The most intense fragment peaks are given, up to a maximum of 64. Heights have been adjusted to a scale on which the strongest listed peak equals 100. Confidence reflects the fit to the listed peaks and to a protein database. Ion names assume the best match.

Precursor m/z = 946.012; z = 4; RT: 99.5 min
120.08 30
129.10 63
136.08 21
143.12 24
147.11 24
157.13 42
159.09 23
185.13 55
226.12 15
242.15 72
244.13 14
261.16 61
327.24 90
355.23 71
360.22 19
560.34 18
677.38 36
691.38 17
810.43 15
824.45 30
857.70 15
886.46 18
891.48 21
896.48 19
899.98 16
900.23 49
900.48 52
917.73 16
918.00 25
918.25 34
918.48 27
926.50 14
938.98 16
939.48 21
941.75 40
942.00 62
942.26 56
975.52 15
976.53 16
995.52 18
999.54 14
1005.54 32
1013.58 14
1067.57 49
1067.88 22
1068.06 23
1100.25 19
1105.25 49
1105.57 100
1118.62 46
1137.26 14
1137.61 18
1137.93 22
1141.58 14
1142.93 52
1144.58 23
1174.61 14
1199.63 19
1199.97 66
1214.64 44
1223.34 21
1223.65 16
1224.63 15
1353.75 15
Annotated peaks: 147.11 y1+, 261.16 y2+, 360.22 y3+, 560.34 y5+, 691.38 y6+, 891.48 y8+, 1005.54 y9+, 1118.62 y10+, 824.45 y14++, 938.98 y16++, 995.52 y17++, 1214.64 y21++, 975.52 y25+++, 1105.25 y28+++, 1142.93 y29+++, 1199.63 y31+++, 899.98 y31++++, 1223.34 y32+++, 917.73 y32++++, 185.13 b2+, 242.15 b3+, 355.23 b4+, 1013.58 b9+, 1353.75 b12+, 677.38 b12++, 896.48 b16++, 1067.57 b19++, 129.10 y1-H2O+, 244.13 y2-NH3+, 157.13 a2+, 327.24 a4+, 941.75 precursor-NH3++++, 120.08 Imm-F, 159.09 Imm-W, 900.23 y31++++ M+1, 900.48 y31++++ M+2, 939.48 y16++ M+1, 942.00 precursor-NH3++++ M+1, 942.26 precursor-NH3++++ M+2, 1199.97 y31+++ M+1
Candidate peptides:
- LAGIINFQRPKDPNNLLNDWSQKLNSLMSLVNK: 0.99
PTMs: none | Calculated mass: 3780.0145 Da | Matched intensity: 73% | Species: Homo sapiens

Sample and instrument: Sample from Homo sapiens. The sample: extract: K-GG peptide immunoprecipitation; dose: 15 mg protein input. Digestion was done with trypsin. Tandem mass spectra were obtained by HCD.